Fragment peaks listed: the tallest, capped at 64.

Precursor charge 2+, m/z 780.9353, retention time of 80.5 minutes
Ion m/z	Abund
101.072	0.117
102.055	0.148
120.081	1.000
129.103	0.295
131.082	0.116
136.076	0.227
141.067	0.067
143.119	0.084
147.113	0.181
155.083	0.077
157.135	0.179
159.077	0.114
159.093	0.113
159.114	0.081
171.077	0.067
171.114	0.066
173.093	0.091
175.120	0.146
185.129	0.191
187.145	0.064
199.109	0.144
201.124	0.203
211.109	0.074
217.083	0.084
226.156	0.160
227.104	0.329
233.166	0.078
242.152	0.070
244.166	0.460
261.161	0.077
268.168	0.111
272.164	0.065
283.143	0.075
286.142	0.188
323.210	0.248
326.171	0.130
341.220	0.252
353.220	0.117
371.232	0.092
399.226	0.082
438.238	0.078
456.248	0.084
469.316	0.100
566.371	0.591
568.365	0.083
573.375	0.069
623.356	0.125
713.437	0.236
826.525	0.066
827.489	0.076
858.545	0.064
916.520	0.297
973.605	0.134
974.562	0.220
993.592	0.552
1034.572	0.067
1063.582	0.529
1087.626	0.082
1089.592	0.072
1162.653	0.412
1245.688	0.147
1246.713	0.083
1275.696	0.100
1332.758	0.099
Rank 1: EVGIVFGETLILDR
Posterior probability: 0.90
Alternative assignments: none close
Formula: C71H117N17O22; Calculated mass: 1559.8559 Da; Share of listed intensity explained: 30%; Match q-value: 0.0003; Protein match: Endoplasmic reticulum transmembrane helix translocase (SPF1, P39986); Position in protein: 710-723; Protein's organism: Saccharomyces cerevisiae; Observed mass: 1559.856 Da
Ion assignments:
| m/z | ion |
|---|---|
| 120.081 | immonium F |
| 1063.582 | y9 |
| 1162.653 | y10 |
| 916.520 | y8 |
| 201.124 | a2 |
| 286.142 | b3 |
| 102.055 | a1 |
| 175.120 | y1 |
| 1332.758 | y12 |
| 371.232 | a4 |
| 399.226 | b4 |
| 211.109 | b2-H2O |

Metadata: The sample was obtained from Saccharomyces cerevisiae. Conditions of this sample: material: mitochondria; method: Orbitrap Exploris 480, DDA positive mode. Proteins were digested with trypsin.